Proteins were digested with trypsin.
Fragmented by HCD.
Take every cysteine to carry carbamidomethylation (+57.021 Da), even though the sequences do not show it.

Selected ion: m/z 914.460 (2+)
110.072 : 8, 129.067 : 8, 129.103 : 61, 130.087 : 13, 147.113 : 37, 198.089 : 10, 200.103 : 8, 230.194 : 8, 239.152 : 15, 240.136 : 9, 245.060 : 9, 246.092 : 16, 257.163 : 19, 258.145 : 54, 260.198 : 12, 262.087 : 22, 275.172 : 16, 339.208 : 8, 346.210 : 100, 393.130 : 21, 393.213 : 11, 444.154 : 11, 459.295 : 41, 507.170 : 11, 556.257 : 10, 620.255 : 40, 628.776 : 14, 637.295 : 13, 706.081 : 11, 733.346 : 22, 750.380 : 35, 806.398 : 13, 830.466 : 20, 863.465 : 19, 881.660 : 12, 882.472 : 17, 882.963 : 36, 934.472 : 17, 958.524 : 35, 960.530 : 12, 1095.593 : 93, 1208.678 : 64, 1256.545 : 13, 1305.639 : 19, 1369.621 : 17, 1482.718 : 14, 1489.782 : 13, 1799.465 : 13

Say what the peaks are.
{"110.072": "H immonium", "129.103": "y1-H2O", "130.087": "y1-NH3", "147.113": "y1", "198.089": "b2-CH4SO", "200.103": "AQ internal", "245.060": "b2-NH3", "246.092": "NM internal", "257.163": "y2-H2O", "258.145": "y2-NH3", "262.087": "b2", "275.172": "y2", "346.210": "y3", "393.130": "b3", "459.295": "y4", "507.170": "b4", "556.257": "b5-CH4SO", "620.255": "b5", "628.776": "b10^2", "733.346": "b6", "806.398": "b7-CH4SO", "830.466": "y7", "958.524": "y8", "1095.593": "y9", "1208.678": "y10", "1256.545": "b10", "1305.639": "b11-CH4SO", "1369.621": "b11", "1482.718": "b12"}

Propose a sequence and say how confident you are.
{"M[+15.9949]NMNILHQEELIAQK": 0.85, "MNM[+15.9949]NILHQEELIAQK": 0.15}

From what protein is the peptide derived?
SURP and G-patch domain-containing protein 1 (SUGP1, Q8IWZ8), residues 28 to 42.

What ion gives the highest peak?
The signal at m/z 346.210 is annotated y3: the last 3 residues (AQK), charge 1+.

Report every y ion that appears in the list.
y1, y2, y3, y4, y7, y8, y9 and y10.